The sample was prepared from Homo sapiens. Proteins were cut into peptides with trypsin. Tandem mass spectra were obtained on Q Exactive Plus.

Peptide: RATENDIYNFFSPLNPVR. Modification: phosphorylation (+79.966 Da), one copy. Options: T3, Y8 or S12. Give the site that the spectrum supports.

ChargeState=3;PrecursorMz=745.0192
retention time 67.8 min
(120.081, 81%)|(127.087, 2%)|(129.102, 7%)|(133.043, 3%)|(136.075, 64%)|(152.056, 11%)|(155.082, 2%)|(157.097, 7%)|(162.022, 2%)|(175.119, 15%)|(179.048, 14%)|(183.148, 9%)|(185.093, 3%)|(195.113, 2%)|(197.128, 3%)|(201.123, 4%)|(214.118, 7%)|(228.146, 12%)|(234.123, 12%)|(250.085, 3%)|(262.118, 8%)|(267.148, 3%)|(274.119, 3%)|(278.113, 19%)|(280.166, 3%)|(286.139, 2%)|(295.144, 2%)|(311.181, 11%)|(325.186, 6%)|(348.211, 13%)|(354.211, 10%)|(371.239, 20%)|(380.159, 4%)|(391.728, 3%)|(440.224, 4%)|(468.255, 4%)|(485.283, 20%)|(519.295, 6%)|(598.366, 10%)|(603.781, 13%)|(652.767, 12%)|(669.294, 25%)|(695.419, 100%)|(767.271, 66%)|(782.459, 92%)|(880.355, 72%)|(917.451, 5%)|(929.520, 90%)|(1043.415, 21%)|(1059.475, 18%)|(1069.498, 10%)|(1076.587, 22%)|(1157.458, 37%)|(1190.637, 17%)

The site is T3, that is, RAT(ph)ENDIYNFFSPLNPVR. Placement on T3 fits b6 at 767.271 and b7 at 880.355; placement on Y8 does not. Agreement with y7 at 782.459, b7 at 880.355 and y8 at 929.520 is found for T3 but not for S12.

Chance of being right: 99%
Explained peaks: 695.419: y6, 782.459: y7, 929.520: y8, 120.081: immonium F, 880.355: b7, 767.271: b6, 136.075: immonium Y, 1157.458: b9, 669.294: b6-H3PO4, 1076.587: y9, 1043.415: b8, 371.239: y3, 485.283: y4, 278.113: internal YN, 1059.475: b9-H3PO4, 1190.637: y10, 175.119: y1, 603.781: b10-H3PO4²⁺, 348.211: y6²⁺, 228.146: b2, 234.123: internal NF-CO, 652.767: b10²⁺, 311.181: b3-H3PO4, 354.211: y3-NH3, 598.366: y5, 262.118: internal NF, 157.097: internal SP-CO, 325.186: internal PLN, 440.224: b4-H3PO4, 468.255: y4-NH3, 267.148: internal FF-CO, 185.093: internal SP, 391.728: y7²⁺, 197.128: internal PV, 295.144: internal FF